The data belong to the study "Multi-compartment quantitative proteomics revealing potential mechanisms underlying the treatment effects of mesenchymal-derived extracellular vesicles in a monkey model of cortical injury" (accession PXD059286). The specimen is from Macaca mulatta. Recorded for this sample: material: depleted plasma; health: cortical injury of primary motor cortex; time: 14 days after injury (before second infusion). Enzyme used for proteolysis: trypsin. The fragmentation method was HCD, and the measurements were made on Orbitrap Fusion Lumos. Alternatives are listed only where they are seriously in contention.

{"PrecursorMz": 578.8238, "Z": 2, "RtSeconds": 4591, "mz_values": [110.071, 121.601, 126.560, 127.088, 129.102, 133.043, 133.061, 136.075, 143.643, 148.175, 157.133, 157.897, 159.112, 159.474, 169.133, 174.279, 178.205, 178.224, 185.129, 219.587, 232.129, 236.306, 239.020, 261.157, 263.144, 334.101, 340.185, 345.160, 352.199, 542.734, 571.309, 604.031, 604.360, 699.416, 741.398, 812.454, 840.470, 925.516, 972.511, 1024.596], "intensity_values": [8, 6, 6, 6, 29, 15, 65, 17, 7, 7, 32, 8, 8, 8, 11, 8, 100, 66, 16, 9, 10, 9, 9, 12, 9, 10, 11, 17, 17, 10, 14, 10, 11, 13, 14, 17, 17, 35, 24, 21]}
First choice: ALC[+57.0215]LKPELVN [weak] or ALC[+57.0215]LKPEIVN [weak]
Measured neutral mass: 1155.633 Da
Ion assignments for the leading candidate: 133.043 C(cam) immonium; 133.061 y1; 157.133 a2; 185.129 b2; 232.129 y2; 340.185 int PEL; 345.160 b3; 571.309 y5; 925.516 b8; 972.511 y8; 1024.596 b9